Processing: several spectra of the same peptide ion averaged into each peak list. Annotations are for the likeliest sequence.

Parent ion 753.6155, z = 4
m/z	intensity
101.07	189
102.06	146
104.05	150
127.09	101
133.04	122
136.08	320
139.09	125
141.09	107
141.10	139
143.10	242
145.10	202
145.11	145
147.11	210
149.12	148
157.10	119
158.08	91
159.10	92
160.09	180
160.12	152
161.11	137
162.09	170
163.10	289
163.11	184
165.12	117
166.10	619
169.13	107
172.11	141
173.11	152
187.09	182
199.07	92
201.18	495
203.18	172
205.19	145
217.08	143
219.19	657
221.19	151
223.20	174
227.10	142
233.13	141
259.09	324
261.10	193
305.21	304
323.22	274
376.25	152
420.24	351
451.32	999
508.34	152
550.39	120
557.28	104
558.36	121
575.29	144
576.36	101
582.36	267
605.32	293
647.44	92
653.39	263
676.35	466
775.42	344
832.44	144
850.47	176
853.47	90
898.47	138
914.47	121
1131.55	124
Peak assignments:
mz,ion
451.32,y1 +K[iTRAQ8plex]
582.36,y2 +M
653.39,y3 +A
914.47,y6 +GGM[Oxidation]
420.24,b1 +[iTRAQ8plex]-N[Deamidated]
605.32,b3 +GQ
676.35,b4 +A
775.42,b5 +V
832.44,b6 +G
850.47,y6-CH4SO
1131.55,b9-H2O
101.07,imm. Q
102.06,imm. E
104.05,imm. M
133.04,imm. C(cam)
305.21,whole tag
Suggested sequence: [iTRAQ8plex]-N[Deamidated]GQAVGTN[Deamidated]TIGSSEAC[Carbamidomethyl]MLGGM[Oxidation]AMK[iTRAQ8plex] (confidence 0.65); [iTRAQ8plex]-N[Deamidated]GQAVGTN[Deamidated]TIGSSEAC[Carbamidomethyl]M[Oxidation]LGGMAMK[iTRAQ8plex] (confidence 0.25)
The fragments leave the site open.

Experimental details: Organism of origin: Escherichia coli. How were the ions fragmented? By HCD.